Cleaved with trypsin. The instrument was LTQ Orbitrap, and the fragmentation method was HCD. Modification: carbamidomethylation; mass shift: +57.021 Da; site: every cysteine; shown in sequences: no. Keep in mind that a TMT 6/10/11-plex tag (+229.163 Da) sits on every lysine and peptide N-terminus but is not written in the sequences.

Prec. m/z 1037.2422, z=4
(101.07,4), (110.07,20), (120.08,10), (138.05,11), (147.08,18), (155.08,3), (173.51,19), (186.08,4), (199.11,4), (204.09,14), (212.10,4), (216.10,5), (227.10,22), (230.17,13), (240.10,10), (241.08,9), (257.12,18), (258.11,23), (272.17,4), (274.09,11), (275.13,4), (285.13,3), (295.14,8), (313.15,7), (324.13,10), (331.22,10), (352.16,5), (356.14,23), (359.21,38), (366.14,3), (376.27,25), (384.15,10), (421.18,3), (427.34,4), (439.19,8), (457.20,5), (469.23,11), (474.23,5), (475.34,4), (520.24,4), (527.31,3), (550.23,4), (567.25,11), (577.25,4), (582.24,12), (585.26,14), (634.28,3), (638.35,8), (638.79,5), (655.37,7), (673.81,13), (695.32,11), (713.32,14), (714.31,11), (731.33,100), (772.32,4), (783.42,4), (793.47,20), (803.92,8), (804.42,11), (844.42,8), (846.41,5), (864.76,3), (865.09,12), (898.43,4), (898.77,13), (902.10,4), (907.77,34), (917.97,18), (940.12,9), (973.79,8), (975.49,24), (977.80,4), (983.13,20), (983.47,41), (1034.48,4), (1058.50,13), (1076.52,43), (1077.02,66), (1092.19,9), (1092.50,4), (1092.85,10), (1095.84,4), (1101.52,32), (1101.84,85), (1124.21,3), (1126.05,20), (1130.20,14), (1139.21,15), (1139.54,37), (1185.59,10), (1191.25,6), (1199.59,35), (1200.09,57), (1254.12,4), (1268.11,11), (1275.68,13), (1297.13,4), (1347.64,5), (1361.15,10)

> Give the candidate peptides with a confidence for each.
1. EPAQQGPTPSRVELDDSDVFHGEPEPEELPGGTGSQQ, very high, 99%

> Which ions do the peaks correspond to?
731.33 -> y8, 1101.84 -> b28+++ M+1, 1077.02 -> b18++ M+1, 1200.09 -> b20++ M+1, 1076.52 -> b18++, 983.47 -> b25+++ M+1, 359.21 -> b1, 1139.54 -> b29+++ M+1, 1199.59 -> b20++, 907.77 -> b23+++, 1101.52 -> b28+++, 975.49 -> b16++, 258.11 -> y2-NH3, 356.14 -> int. EPE, 227.10 -> int. EP, 110.07 -> H immonium, 1126.05 -> b19++, 983.13 -> b25+++, 257.12 -> y2-H2O, 147.08 -> y1, 917.97 -> b15++, 1139.21 -> b29+++, 713.32 -> y8-H2O, 1058.50 -> b27+++, 230.17 -> cleaved tag, 582.24 -> int. PEPEE, 804.42 -> b13++ M+1, 714.31 -> y8-NH3, 1268.11 -> b21++, 469.23 -> int. PEEL, 120.08 -> F immonium, 331.22 -> a1, 1361.15 -> b23++, 324.13 -> int. HGE, 940.12 -> b24+++, 844.42 -> y9, 803.92 -> b13++, 313.15 -> int. PGGT, 655.37 -> b4, 457.20 -> int. PGGTGS, 216.10 -> int. SQ, 199.11 -> int. PT, 275.13 -> y2, 212.10 -> int. PGG, 520.24 -> y5, 577.25 -> y6, 101.07 -> Q immonium, 783.42 -> b5, 421.18 -> int. HGEP, 864.76 -> b22+++, 527.31 -> b3, 634.28 -> y7, 155.08 -> int. GP, 285.13 -> int. FH

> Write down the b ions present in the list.
b1, b3, b4, b5, b13, b15, b16, b18, b19, b20, b21, b22, b23, b24, b25, b27, b28 and b29.

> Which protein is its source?
Rho guanine nucleotide exchange factor 11 (ARHGEF11, O15085), residues 1101 to 1137.

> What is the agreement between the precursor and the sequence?
The calculated m/z is 1037.2398, so the error is +2.3 ppm.